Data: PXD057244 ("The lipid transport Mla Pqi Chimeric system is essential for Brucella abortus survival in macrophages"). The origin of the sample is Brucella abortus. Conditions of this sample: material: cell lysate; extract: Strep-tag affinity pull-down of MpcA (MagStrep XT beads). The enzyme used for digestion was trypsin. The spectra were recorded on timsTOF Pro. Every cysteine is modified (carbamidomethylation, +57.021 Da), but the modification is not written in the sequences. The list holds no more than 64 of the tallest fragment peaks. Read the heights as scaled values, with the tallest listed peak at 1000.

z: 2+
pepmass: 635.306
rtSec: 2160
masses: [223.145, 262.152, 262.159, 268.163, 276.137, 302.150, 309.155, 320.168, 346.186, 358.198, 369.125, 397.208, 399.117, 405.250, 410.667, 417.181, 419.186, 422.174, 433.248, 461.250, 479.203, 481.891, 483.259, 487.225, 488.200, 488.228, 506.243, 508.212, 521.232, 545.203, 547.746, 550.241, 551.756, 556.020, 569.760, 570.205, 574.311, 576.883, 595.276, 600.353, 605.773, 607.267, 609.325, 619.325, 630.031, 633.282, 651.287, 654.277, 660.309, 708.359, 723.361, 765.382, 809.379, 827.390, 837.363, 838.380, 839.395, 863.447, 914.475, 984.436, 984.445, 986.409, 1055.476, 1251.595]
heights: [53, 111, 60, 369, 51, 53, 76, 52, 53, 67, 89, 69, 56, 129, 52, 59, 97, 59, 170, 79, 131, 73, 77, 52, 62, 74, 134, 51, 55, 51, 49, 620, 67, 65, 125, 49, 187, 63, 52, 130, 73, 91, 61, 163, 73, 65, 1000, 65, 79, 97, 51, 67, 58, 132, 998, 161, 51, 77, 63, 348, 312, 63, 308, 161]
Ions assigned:
262.152,y2 +SR
479.203,y4 +CG
550.241,y5 +A
651.287,y6 +T
837.363,y7 +W
419.186,y7^2+
984.436,y8 +F
1055.476,y9 +A
433.248,b4
619.325,b5 +W
302.150,y3-NH3
633.282,y6-H2O
569.760,y10-H2O^2+
268.163,b3-H2O
405.250,a4
506.243,int TAFW
Interpretation: LTAFWTACGSR 99%
Modifications: only the fixed ones
Formula: C56H84N16O16S
Explained intensity: 56%
Bonds covered: 7 of 10
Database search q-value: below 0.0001